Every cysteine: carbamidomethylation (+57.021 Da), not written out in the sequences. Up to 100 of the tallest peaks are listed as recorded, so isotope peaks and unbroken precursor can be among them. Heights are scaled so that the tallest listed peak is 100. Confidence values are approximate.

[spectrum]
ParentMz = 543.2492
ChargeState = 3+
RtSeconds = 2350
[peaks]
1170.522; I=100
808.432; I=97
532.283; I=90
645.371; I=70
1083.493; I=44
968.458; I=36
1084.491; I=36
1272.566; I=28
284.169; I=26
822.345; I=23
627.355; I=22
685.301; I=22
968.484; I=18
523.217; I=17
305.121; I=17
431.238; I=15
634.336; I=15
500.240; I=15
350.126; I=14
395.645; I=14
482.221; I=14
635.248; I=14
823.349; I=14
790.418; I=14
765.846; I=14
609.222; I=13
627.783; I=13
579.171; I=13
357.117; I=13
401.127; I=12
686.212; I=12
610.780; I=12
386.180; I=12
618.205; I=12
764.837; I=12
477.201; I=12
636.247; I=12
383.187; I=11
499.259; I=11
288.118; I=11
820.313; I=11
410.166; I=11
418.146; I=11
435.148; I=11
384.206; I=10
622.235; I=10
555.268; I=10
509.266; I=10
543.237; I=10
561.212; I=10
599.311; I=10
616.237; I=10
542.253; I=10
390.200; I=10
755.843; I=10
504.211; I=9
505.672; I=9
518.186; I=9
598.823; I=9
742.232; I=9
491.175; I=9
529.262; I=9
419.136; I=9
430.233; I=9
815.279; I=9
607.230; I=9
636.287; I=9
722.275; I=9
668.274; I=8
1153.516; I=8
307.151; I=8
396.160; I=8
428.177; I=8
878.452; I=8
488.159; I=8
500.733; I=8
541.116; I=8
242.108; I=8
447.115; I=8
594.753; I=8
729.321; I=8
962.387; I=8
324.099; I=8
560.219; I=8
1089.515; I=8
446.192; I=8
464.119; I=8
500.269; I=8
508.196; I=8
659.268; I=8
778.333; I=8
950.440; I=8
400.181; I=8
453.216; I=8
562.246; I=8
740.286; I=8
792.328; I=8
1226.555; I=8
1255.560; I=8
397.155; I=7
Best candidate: VAADTSDCYLTFHK [very strong]
Theoretical neutral mass: 1626.7348 Da; Mass error: -5.5 ppm; Bond coverage: 11 of 13; Residues whose order the peaks leave open: A3-D4, H13-K14
Peak annotations:
y2	284.169
int. ADT	288.118
int. CY	324.099
int. TFH	386.180
int. DTSD	419.136
y3	431.238
y4	532.283
y5-H2O	627.355
y10-NH3^2	627.783
y10^2	636.287
y5	645.371
y12^2	729.321
y13-H2O^2	755.843
y13^2	764.837
y6-H2O	790.418
y6	808.432
b8	820.313
y7-H2O	950.440
y7	968.458
y8	1083.493
y8 isotope	1084.491
y9	1170.522

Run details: Protease used: trypsin. The measurements were made on timsTOF Pro.